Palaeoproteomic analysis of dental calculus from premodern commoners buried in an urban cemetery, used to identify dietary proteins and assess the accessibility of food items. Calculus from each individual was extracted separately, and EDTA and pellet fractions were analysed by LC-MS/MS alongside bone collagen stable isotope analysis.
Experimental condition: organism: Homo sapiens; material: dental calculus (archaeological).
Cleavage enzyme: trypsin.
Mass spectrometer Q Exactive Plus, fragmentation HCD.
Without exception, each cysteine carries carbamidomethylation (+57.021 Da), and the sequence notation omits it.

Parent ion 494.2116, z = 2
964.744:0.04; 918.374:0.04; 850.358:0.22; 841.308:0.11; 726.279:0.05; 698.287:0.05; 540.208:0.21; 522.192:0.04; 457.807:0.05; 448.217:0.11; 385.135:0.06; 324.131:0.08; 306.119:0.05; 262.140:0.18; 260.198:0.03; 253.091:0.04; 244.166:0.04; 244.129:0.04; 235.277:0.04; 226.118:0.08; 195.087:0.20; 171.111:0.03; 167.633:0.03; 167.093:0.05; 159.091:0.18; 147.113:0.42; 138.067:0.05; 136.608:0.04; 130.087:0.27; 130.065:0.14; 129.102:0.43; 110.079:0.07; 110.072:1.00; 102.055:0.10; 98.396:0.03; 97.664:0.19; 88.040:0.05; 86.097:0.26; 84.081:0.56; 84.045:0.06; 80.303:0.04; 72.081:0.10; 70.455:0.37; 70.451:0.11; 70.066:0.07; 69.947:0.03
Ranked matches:
  HGESEWN[Deamidated]K, 99%
Molecular formula: C42H58N12O16
Theoretical neutral mass: 986.4094 Da
Error: -0.7 ppm
Share of listed intensity explained: 69%
Backbone bonds with an ion: 6 of 7
Neutral mass: 986.409 Da
Order not fixed by the main ion series: S4-E5
Annotated peaks:
* 110.072 = imm H
* 84.081 = imm K-NH3
* 129.102 = y1-H2O
* 147.113 = y1
* 130.087 = y1-NH3
* 850.358 = y7
* 540.208 = b5
* 195.087 = b2
* 262.140 = y2
* 159.091 = imm W
* 841.308 = b7
* 448.217 = y3
* 102.055 = imm E
* 324.131 = b3
* 84.045 = imm E-H2O
* 306.119 = b3-H2O
* 698.287 = a6
* 726.279 = b6
* 167.093 = a2
* 244.129 = y2-H2O
* 522.192 = b5-H2O